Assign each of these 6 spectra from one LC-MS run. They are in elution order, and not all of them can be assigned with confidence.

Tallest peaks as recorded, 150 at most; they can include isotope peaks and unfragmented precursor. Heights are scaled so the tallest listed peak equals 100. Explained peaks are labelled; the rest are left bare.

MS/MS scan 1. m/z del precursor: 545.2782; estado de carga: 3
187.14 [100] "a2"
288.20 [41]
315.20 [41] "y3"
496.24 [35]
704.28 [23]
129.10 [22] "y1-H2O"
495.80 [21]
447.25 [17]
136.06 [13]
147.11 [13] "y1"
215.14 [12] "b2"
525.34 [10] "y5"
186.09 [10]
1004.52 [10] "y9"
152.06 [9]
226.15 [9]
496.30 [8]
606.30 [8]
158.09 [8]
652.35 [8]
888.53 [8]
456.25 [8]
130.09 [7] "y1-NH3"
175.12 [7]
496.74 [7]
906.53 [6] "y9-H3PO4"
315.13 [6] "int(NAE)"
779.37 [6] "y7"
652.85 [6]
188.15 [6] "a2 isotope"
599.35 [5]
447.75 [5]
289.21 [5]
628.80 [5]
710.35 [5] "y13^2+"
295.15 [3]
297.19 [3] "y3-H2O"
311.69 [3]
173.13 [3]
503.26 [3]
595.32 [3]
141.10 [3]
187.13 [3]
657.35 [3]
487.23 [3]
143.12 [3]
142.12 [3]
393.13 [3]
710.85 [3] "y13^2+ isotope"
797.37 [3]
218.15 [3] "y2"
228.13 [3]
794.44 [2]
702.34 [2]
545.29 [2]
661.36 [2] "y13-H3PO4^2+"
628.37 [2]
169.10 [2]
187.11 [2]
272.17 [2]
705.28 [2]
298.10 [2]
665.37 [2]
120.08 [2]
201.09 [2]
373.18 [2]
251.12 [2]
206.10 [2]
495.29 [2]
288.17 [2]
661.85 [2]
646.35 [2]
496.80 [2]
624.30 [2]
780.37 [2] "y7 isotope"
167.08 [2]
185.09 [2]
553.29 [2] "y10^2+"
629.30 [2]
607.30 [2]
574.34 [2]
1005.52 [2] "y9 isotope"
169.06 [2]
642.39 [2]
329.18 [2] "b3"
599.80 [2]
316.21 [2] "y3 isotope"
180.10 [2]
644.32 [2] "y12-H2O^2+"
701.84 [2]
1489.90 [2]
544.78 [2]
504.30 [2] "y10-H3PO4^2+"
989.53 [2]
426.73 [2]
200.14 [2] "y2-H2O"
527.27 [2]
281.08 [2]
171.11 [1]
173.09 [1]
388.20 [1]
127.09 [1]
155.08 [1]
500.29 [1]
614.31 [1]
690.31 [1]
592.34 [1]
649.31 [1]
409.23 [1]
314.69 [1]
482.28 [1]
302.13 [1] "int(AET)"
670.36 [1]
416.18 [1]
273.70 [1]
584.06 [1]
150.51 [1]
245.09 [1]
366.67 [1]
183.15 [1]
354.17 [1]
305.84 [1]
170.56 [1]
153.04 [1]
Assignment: TLNAETPKSS(+79.97)PLPAK
Confidence: 0.85
Runners-up: TLNAETPKS(+79.97)SPLPAK, 0.15
Positional isomers that this scan does not fully resolve.
Share of listed intensity explained: 40%
Bond coverage: 9 of 14
Protein match: 7SK snRNA methylphosphate capping enzyme (MEPCE, Q7L2J0)
Order not fixed by the main ion series: T1-L2, A4-E5, P7-K8, S9-S10, P11-L12

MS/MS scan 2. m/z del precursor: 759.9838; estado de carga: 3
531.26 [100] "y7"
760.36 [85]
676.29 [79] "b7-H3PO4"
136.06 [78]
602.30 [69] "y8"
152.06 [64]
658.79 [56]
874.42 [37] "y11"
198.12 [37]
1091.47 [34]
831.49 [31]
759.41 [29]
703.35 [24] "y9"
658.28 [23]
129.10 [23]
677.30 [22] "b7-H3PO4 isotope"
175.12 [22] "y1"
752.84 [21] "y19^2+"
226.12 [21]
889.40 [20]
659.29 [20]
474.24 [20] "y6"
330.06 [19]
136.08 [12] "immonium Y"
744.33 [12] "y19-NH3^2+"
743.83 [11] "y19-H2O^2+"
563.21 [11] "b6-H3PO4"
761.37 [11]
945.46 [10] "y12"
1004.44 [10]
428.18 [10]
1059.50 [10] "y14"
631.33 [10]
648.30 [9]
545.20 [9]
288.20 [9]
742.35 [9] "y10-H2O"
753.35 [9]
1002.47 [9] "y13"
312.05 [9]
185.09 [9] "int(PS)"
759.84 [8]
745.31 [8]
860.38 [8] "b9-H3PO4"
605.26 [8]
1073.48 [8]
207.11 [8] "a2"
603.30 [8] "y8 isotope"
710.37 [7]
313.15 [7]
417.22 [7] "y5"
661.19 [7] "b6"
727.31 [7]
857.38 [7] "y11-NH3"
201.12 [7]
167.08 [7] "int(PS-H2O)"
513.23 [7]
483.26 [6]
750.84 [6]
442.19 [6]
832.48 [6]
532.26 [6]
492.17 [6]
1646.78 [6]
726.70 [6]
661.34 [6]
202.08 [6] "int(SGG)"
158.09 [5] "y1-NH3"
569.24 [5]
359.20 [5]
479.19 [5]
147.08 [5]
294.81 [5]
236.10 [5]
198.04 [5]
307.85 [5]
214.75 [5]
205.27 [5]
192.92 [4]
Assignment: AYS(+79.97)GSDLPSSSSGGANGTAGGGGGAR
Confidence: 0.55
Runners-up: AYSGS(+79.97)DLPSSSSGGANGTAGGGGGAR, 0.45
Positional isomers that this scan does not fully resolve.
Protein match: E3 ubiquitin-protein ligase ZNRF2 (ZNRF2, Q8NHG8)

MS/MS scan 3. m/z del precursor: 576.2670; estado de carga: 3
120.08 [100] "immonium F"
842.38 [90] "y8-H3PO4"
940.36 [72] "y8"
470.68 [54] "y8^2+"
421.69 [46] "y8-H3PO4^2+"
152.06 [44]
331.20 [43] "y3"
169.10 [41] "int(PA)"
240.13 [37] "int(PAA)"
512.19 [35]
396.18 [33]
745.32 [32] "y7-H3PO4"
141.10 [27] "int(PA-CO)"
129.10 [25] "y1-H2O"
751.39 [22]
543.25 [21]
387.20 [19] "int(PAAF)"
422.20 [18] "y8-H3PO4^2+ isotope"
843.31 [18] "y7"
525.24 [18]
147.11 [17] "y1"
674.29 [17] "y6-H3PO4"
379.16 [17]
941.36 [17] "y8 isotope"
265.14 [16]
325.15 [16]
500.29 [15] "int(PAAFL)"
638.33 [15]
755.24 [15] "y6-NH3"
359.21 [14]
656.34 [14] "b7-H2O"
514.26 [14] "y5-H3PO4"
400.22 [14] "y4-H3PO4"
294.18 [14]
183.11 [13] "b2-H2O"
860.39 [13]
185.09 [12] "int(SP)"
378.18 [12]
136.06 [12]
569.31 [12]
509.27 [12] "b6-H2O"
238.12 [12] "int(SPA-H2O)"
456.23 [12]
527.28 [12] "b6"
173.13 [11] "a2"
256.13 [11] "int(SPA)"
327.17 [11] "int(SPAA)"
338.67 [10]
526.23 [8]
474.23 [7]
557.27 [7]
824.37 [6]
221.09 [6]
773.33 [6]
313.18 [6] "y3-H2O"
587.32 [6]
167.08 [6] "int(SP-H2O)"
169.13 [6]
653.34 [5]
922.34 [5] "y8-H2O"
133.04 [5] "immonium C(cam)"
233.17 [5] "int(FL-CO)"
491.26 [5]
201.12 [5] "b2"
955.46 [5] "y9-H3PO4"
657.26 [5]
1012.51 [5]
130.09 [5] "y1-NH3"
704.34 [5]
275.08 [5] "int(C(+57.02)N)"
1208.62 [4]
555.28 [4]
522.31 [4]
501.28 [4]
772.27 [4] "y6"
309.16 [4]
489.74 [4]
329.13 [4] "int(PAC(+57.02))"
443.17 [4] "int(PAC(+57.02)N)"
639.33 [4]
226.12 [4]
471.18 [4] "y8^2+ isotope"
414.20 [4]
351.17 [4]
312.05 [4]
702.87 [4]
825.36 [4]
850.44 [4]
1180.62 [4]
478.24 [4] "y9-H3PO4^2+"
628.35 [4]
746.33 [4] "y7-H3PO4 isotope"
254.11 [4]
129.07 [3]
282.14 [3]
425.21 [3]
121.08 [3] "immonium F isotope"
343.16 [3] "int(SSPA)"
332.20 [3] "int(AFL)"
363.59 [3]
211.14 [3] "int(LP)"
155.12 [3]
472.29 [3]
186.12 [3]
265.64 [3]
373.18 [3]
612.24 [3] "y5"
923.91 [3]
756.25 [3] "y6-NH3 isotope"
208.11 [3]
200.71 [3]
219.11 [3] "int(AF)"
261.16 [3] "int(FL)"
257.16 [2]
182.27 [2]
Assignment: LSSPAAFLPAC(+57.02)NS(+79.97)PSK
Confidence: 0.99
Runners-up: nothing close
Share of listed intensity explained: 64%
Bond coverage: 8 of 15
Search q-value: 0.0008
Protein match: C2 domain-containing protein 5 (C2CD5, Q86YS7)
Order not fixed by the main ion series: L1-S2, S3-A6, F7-L8, N12-S13, P14-S15

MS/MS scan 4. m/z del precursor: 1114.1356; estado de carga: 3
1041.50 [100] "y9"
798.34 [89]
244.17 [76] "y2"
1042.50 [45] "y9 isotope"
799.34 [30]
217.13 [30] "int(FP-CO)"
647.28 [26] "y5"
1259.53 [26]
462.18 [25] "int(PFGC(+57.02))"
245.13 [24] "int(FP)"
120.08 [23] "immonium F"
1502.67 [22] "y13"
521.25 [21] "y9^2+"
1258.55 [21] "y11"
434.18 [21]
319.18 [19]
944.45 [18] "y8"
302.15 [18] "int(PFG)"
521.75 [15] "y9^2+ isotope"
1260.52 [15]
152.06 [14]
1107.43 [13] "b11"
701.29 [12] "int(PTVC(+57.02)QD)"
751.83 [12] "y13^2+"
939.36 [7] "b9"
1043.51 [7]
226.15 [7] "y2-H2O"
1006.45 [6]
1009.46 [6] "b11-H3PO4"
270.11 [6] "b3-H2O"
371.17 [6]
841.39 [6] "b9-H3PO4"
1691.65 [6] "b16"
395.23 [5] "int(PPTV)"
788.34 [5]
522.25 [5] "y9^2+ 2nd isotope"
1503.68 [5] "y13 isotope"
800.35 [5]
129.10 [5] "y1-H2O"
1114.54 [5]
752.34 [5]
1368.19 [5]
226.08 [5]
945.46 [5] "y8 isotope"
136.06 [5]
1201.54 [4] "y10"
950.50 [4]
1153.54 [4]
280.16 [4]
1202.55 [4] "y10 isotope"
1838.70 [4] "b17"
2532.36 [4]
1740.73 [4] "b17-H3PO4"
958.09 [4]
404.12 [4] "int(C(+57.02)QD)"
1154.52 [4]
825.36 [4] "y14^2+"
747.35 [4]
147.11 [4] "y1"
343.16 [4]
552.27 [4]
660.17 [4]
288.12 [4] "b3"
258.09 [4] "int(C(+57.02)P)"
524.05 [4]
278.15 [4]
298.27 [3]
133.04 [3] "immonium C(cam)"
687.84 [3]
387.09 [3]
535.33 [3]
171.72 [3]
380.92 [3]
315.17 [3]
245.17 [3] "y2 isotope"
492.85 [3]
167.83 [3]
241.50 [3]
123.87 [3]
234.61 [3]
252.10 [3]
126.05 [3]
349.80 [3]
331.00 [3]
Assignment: (+42.01)-ASSSGSS(+79.97)PRPAPDENEFPFGC(+57.02)PPTVC(+57.02)QDPK
Confidence: 0.60
Runners-up: (+42.01)-ASSSGS(+79.97)SPRPAPDENEFPFGC(+57.02)PPTVC(+57.02)QDPK, 0.20; (+42.01)-ASSS(+79.97)GSSPRPAPDENEFPFGC(+57.02)PPTVC(+57.02)QDPK, 0.10
Positional isomers that this scan does not fully resolve.
Protein match: TNF receptor-associated factor 1 (TRAF1, Q13077)

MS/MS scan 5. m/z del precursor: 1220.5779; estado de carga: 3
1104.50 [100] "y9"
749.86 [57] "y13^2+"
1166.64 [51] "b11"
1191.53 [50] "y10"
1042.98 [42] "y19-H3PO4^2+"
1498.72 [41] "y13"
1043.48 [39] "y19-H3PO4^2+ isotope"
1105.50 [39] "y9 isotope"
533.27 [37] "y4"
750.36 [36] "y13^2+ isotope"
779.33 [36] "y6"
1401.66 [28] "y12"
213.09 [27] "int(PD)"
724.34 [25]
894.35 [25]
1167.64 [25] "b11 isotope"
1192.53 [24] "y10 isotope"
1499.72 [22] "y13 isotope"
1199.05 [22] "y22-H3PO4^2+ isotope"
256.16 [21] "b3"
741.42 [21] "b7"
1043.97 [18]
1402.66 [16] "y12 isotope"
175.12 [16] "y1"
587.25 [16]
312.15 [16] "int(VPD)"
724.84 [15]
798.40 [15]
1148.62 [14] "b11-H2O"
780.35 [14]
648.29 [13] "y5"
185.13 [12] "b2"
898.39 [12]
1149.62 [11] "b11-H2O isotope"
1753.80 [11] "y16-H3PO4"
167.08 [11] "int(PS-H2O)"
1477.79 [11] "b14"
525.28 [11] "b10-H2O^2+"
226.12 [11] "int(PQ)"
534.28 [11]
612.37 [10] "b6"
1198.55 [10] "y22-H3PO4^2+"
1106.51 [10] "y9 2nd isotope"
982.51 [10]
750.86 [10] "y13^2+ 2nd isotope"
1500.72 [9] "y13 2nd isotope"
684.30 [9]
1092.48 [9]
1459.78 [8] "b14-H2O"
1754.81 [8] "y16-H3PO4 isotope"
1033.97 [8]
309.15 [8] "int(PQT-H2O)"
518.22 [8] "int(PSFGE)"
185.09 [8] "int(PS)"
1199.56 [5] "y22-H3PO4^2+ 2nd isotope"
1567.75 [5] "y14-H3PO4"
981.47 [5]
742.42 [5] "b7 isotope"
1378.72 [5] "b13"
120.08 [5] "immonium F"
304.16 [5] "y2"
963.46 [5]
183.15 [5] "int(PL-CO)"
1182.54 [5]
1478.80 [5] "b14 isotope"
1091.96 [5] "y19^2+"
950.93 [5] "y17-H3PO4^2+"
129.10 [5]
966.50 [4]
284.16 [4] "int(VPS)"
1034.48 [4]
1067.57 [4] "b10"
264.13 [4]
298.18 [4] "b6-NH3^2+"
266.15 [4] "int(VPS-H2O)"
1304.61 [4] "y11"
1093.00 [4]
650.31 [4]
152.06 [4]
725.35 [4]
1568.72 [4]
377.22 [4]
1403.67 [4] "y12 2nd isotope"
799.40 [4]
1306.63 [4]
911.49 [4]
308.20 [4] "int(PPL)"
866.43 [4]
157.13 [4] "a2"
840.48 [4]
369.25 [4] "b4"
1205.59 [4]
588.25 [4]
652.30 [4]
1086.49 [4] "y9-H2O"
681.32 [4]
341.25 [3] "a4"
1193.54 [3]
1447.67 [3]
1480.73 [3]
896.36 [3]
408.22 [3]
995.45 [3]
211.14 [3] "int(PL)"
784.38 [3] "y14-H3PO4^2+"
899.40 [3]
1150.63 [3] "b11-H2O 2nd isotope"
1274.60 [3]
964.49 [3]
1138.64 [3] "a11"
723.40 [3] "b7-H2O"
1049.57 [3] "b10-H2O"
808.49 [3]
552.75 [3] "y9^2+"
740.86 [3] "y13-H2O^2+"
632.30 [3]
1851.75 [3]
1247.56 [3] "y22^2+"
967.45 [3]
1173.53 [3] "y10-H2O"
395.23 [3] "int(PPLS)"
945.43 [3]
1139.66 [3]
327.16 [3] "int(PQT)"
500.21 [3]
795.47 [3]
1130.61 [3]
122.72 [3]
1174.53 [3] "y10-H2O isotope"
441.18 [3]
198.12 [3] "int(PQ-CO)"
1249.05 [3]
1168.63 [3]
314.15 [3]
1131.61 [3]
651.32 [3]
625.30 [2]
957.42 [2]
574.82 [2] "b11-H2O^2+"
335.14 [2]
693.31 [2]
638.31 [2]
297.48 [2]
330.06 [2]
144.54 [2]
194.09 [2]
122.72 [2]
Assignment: LAALKDEPQTVPDVPSFGES(+79.97)PPLSPIDMDTQER
Confidence: 0.98
Runners-up: nothing close
Share of listed intensity explained: 75%
Bond coverage: 19 of 32
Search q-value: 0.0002
Protein match: Transcription factor JunD (JUND, P17535)
Order not fixed by the main ion series: L1-A2, K5-D6, P8-T10, P12-D13, P15-S20, P25-D27, T30-Q31

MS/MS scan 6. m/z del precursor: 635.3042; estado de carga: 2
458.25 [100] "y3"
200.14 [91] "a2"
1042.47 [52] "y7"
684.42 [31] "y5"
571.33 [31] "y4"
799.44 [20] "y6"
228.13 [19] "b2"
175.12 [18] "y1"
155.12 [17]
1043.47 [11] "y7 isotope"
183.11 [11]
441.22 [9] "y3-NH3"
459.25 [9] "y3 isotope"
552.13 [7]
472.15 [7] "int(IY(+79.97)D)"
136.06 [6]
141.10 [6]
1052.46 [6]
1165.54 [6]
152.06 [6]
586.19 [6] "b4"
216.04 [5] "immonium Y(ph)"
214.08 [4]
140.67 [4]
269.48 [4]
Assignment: NIY(+79.97)DILPWR
Confidence: 0.99
Runners-up: nothing close
Share of listed intensity explained: 84%
Bond coverage: 6 of 8
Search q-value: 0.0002
Protein match: Lymphocyte transmembrane adapter 1 (LAX1, Q8IWV1)
Order not fixed by the main ion series: N1-I2, P7-W8

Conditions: The biological source of the sample is Homo sapiens. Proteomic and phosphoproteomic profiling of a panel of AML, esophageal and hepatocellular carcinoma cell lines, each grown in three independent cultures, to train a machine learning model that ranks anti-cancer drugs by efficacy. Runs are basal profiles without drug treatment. Recorded for this sample: material: cancer cell line. For digestion, trypsin was used. The instrument in this experiment was Q Exactive Plus; ions were fragmented by HCD.